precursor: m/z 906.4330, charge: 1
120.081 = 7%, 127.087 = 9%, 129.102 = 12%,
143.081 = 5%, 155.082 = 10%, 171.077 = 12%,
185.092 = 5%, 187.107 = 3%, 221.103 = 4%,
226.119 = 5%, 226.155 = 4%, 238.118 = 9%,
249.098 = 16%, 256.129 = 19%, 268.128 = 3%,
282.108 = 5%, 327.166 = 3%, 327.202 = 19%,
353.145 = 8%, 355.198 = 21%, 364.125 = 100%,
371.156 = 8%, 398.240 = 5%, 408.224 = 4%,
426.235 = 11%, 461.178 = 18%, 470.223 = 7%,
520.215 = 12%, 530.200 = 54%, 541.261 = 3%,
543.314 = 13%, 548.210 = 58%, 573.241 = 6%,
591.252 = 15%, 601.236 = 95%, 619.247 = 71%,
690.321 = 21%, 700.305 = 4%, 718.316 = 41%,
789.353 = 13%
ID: (pyro)-QHDPSAVAV - 99%
Calculated monoisotopic mass: 905.4243 Da
Intensity explained: 82%
Annotation: 364.125 = b(3) | 601.236 = b(6)-H2O | 619.247 = b(6) | 548.210 = b(5) | 530.200 = b(5)-H2O | 718.316 = b(7) | 355.198 = internal-PSAV | 690.321 = a(7) | 256.129 = internal-PSA | 461.178 = b(4) | 249.098 = b(2) | 591.252 = a(6) | 789.353 = b(8) | 543.314 = y(6) | 520.215 = a(5) | 426.235 = internal-PSAVA | 238.118 = internal-PSA-H2O | 371.156 = internal-DPSA | 185.092 = internal-PS | 700.305 = b(7)-H2O | 221.103 = a(2)

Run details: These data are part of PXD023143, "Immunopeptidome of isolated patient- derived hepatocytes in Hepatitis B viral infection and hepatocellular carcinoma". Organism: Homo sapiens. These peptides were analyzed without prior protease digestion. Fragmentation was carried out by HCD, with Orbitrap Fusion Lumos as the instrument.